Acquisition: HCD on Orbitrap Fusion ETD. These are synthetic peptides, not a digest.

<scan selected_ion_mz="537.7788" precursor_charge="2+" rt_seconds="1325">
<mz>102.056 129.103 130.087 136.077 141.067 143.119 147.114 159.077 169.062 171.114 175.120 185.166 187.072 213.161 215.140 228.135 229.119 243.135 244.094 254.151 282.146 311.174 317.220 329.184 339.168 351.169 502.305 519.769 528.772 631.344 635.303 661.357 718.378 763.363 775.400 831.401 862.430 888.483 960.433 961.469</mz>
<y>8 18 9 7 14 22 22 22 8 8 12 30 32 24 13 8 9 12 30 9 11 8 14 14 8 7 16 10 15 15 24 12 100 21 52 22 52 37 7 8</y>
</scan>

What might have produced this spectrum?
  EGLGSEGQGIK (99%)

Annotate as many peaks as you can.
m/z 102.056: a1
m/z 129.103: y1-18
m/z 130.087: y1-17
m/z 143.119: int(GL-28)
m/z 147.114: y1
m/z 159.077: a2
m/z 169.062: b2-18
m/z 171.114: int(GL)
m/z 187.072: b2
m/z 228.135: int(GLG)
m/z 282.146: b3-18
m/z 317.220: y3
m/z 339.168: b4-18
m/z 502.305: y5
m/z 528.772: precursor-18^2
m/z 631.344: y6
m/z 718.378: y7
m/z 775.400: y8
m/z 888.483: y9